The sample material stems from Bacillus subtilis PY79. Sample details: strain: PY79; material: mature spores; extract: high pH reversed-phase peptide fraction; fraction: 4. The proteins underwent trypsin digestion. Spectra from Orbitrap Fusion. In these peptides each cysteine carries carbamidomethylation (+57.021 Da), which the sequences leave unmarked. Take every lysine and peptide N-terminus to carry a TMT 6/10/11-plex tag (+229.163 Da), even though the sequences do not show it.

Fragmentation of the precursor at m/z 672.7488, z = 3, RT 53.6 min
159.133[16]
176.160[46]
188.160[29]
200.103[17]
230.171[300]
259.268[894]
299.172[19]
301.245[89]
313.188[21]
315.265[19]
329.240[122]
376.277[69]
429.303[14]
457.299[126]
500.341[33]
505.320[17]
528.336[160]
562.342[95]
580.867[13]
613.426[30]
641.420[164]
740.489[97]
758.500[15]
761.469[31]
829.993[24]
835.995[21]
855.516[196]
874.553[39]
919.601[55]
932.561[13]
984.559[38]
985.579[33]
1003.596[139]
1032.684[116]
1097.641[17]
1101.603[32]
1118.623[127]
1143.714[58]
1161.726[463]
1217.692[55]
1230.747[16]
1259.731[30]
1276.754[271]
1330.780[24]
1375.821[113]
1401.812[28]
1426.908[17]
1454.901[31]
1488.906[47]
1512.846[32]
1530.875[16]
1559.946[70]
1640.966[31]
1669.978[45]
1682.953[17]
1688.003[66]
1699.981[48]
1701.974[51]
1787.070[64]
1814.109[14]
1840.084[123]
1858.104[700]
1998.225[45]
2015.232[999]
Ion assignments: 230.171 [cleaved tag]; 301.245 [a1]; 313.188 [internal QAI]; 329.240 [b1]; 376.277 [y1]; 429.303 [a2]; 457.299 [b2]; 500.341 [a3]; 505.320 [y2]; 528.336 [b3]; 562.342 [y3]; 613.426 [a4]; 641.420 [b4]; 740.489 [b5]; 835.995 [y11-NH3 2+]; 855.516 [b6]; 919.601 [y4]; 984.559 [b7]; 1032.684 [y5]; 1097.641 [b8]; 1143.714 [y6-H2O]; 1161.726 [y6]; 1259.731 [y7-NH3]; 1276.754 [y7]; 1375.821 [y8]; 1426.908 [a9]; 1454.901 [b9]; 1488.906 [y9]; 1559.946 [y10]; 1640.966 [b11]; 1669.978 [y11-H2O]; 1688.003 [y11]
Putative peptide: VQAIVN(deam)ELKGEK [near certain]
Modified residues: deamidation on N6 | Chemical formula: C82[13C]12H161N18[15N]3O26 | Calculated mass: 2015.2235 Da | Error: +0.5 ppm | Bonds covered: 11 of 11 | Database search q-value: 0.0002 | Protein: Transcription termination/antitermination protein NusA (nusA, P32727) | Residues: 258-269 | Protein's organism: Bacillus subtilis | Observed mass: 2015.225 Da | Stretches of unproven order: none